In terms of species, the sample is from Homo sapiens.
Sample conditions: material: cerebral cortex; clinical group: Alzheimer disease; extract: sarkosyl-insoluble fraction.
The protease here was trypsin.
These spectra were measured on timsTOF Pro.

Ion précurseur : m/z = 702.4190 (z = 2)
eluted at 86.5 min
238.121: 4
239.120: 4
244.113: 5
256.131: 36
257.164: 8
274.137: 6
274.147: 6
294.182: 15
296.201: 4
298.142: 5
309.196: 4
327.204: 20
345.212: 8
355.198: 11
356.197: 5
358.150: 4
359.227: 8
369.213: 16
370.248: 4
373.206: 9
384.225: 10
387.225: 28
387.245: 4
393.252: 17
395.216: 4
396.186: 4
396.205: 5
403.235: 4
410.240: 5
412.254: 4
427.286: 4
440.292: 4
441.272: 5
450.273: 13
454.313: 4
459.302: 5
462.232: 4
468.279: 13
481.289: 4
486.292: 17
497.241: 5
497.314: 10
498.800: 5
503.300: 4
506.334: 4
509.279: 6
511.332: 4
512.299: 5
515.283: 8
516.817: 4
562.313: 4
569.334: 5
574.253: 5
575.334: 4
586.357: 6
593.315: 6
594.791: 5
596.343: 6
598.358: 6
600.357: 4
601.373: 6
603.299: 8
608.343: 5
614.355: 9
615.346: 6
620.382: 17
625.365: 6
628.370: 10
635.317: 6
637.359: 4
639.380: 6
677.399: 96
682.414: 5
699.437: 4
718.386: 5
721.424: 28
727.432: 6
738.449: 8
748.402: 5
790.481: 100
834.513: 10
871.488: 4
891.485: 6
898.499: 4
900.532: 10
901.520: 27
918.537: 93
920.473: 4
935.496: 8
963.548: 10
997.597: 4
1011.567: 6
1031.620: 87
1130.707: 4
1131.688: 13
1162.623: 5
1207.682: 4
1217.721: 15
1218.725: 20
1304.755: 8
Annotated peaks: 790.48: y7, 677.40: y6, 918.54: y8, 1031.62: y9, 256.13: b3-H2O, 387.23: y7-NH3++, 901.52: y8-NH3, 327.20: int. NIV, 1218.73: y11 M+1, 486.29: b5, 393.25: y3, 620.38: y5, 1217.72: y11, 294.18: y2, 468.28: b5-H2O, 355.20: b4-H2O, 384.23: int. GNIV, 373.21: b4, 614.36: b6, 1304.76: y12, 345.21: a4, 596.34: b6-H2O, 274.14: b3, 727.43: b7, 1011.57: b10, 586.36: a6, 898.50: b9, 1130.71: y10, 506.33: y4, 412.25: int. LQLG, 699.44: a7, 600.36: y11-H2O++
Putative peptide: VSSVLQLGNIVFK - 99%
Modifications: none | Molecular formula: C65H110N16O18 | Calculated mass: 1402.8184 Da | Precursor error: +3.6 ppm | Share of listed intensity explained: 63% | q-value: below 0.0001 | Protein match: Myosin-11 (MYH11, P35749) | Organism: Homo sapiens | Observed mass: 1402.823 Da